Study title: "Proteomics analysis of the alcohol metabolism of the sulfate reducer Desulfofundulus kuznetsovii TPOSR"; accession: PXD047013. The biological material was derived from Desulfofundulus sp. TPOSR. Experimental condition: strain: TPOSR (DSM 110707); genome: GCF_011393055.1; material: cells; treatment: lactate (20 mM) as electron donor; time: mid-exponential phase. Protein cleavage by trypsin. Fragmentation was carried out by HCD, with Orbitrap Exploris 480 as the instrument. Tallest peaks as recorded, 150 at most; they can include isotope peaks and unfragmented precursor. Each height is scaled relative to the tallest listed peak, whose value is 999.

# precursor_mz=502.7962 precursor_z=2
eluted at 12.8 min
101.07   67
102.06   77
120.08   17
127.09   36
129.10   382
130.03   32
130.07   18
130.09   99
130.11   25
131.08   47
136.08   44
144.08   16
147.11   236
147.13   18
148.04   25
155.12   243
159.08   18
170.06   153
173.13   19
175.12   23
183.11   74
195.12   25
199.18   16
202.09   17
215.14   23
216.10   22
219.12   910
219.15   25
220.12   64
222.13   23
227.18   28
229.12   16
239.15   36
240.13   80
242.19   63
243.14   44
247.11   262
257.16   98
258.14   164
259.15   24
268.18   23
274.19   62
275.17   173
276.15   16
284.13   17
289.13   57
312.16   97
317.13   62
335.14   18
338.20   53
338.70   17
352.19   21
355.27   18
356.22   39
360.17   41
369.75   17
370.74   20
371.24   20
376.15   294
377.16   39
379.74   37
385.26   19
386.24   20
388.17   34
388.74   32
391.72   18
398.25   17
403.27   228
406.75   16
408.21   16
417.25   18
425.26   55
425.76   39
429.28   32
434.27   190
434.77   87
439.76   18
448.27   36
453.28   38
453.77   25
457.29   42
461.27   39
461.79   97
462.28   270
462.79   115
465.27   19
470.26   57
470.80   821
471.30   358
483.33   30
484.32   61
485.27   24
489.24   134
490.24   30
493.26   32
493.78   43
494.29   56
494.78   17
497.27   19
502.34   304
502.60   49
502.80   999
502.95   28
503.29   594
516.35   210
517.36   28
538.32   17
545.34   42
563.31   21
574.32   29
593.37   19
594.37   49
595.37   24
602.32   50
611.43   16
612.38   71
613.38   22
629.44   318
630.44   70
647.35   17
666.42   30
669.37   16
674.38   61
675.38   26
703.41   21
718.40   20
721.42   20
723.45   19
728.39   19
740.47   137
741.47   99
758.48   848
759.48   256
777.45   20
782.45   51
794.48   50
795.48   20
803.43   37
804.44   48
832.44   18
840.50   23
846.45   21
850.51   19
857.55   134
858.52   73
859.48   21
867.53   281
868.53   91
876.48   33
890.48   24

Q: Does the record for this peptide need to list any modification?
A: Yes, the following: oxidation on M1.

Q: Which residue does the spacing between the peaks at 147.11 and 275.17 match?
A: Observed difference: 128.06. Matching residue: glutamine (Q). Residue mass: 128.06.

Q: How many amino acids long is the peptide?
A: The peptide has 8 residues.

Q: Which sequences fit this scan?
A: {"M[+15.9949]VELLKQK": "secure"}

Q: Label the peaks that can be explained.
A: [(147.11, "y1"), (275.17, "y2"), (403.27, "y3"), (516.35, "y4"), (629.44, "y5"), (758.48, "y6"), (379.74, "y6^2"), (857.55, "y7"), (429.28, "y7^2"), (247.11, "b2"), (376.15, "b3"), (489.24, "b4"), (602.32, "b5"), (129.10, "y1-H2O"), (130.09, "y1-NH3"), (257.16, "y2-H2O"), (258.14, "y2-NH3"), (385.26, "y3-H2O"), (386.24, "y3-NH3"), (740.47, "y6-H2O"), (370.74, "y6-H2O^2"), (183.11, "b2-CH4SO"), (312.16, "b3-CH4SO"), (538.32, "b5-CH4SO"), (666.42, "b6-CH4SO"), (794.48, "b7-CH4SO"), (219.12, "a2"), (470.80, "parent-CH4SO^2"), (502.80, "parent^2"), (199.18, "LL-CO internal"), (215.14, "EL-CO internal"), (227.18, "LL internal"), (242.19, "LK internal"), (243.14, "EL internal"), (355.27, "LLK internal"), (356.22, "ELL internal"), (483.33, "LLKQ internal"), (101.07, "immonium Q"), (102.06, "immonium E"), (220.12, "a2 isotope"), (259.15, "y2-NH3 isotope"), (371.24, "y6-H2O^2 isotope"), (377.16, "b3 isotope"), (471.30, "parent-CH4SO^2 isotope"), (490.24, "b4 isotope"), (503.29, "parent^2 isotope"), (630.44, "y5 isotope"), (741.47, "y6-H2O isotope"), (759.48, "y6 isotope")]

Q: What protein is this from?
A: ATP synthase subunit alpha (atpA, A0A6N7IV09, Desulfofundulus thermobenzoicus), residues 422 to 429 (shared; other genes: 1).

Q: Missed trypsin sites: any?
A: missed=1; after K6.